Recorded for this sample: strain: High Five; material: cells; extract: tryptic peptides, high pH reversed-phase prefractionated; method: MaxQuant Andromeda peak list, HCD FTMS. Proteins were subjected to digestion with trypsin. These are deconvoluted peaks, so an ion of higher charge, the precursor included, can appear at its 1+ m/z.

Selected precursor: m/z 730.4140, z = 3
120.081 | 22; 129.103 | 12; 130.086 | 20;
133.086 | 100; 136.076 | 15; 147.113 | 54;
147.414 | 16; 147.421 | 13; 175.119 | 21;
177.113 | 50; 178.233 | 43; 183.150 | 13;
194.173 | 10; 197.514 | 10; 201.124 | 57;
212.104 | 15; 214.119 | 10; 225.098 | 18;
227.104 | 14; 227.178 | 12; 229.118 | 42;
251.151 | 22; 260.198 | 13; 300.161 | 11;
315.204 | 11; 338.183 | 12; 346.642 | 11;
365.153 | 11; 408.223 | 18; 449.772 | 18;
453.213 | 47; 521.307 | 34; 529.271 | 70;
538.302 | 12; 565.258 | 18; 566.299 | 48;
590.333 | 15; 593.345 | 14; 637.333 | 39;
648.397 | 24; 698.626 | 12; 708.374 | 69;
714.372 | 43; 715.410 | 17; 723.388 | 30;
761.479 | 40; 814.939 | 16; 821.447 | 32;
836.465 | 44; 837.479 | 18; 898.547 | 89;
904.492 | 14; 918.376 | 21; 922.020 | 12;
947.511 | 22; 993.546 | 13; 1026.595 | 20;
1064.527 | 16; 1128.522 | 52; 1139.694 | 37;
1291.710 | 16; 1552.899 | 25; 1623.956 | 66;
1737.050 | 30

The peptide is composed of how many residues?
The peptide has 20 residues.

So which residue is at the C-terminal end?
Lysine (K)

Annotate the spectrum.
147.113 y1 +K; 260.198 y2 +I; 648.397 y6; 761.479 y7 +L; 898.547 y8 +H; 449.772 y8(2+); 1026.595 y9 +Q; 1139.694 y10 +L; 1552.899 y14; 1623.956 y15 +A; 1737.050 y16 +L; 229.118 b2 +DL; 453.213 b4 +SH; 227.104 b4(2+); 566.299 b5 +L; 637.333 b6 +A; 708.374 b7 +A; 821.447 b8 +L; 1291.710 b12; 814.939 b15(2+) +HLS; 922.020 b17(2+) +LT; 129.103 y1-18; 130.086 y1-17; 904.492 b9-18; 201.124 a2; 538.302 a5; 225.098 int. SH; 251.151 int. HL; 338.183 int. LSH

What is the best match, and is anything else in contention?
- DLSHLAALTQLQHLSLTSIK: 0.99